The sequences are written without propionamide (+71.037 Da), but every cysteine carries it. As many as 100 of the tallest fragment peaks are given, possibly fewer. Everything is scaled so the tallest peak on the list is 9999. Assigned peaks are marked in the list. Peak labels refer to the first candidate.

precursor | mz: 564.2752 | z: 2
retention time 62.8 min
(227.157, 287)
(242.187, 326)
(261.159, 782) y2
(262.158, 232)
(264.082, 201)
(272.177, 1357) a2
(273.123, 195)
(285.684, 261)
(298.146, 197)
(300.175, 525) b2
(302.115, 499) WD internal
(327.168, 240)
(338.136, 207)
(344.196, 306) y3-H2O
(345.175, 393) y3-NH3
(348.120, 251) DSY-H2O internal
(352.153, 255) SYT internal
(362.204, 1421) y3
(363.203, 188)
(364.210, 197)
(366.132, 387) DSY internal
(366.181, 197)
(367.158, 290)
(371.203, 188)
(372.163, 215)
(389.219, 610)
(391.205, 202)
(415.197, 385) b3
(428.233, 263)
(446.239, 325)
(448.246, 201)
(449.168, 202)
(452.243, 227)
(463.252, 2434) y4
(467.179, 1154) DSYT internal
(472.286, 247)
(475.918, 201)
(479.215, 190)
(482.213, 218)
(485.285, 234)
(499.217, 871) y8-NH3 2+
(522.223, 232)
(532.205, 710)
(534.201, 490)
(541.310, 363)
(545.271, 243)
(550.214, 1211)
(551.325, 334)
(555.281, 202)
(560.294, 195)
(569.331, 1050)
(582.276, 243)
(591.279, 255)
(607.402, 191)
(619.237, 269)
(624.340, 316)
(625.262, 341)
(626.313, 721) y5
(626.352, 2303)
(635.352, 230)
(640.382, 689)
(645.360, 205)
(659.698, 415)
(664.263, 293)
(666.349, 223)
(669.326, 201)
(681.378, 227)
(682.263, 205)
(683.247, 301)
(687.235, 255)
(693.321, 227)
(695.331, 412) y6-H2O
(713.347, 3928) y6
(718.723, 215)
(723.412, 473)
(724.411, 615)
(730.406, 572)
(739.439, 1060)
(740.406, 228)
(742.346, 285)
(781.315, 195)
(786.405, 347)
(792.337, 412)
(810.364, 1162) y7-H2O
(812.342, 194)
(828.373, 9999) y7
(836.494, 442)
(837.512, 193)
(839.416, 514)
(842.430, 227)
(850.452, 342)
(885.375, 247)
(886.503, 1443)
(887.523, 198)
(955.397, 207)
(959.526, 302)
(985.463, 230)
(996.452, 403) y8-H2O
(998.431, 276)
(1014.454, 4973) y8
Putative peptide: IWDSYTTNK (99%)
Modifications: none; Formula: C51H74N12O17; Mass error: +5.6 ppm; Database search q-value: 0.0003; Measured neutral mass: 1126.536 Da; Residues the ladder does not order: N8-K9

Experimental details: Source organism: Homo sapiens. The sample: material: cerebral cortex; clinical group: chronic traumatic encephalopathy; extract: sarkosyl-insoluble fraction. Digestion enzyme: trypsin. The instrument used was timsTOF Pro.